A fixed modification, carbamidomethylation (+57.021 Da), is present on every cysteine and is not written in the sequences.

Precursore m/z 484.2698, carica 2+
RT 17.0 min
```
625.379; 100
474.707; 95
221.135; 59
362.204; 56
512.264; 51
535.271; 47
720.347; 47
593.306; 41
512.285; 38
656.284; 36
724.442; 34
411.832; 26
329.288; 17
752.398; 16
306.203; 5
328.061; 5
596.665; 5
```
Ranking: {"NEVLHISR": 0.98}
Mods: none; Molecular formula: C41H70N14O13; Calculated monoisotopic mass: 966.5247 Da; Mass error: +0.4 ppm; Neutral mass: 966.525 Da; Order not fixed by the main ion series: N1-E2, I6-R8
Annotated peaks: y4 = 512.29 | b5 = 593.31 | y5 = 625.38 | y6 = 724.44

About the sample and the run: The digestion used trypsin. Data acquired on Q Exactive.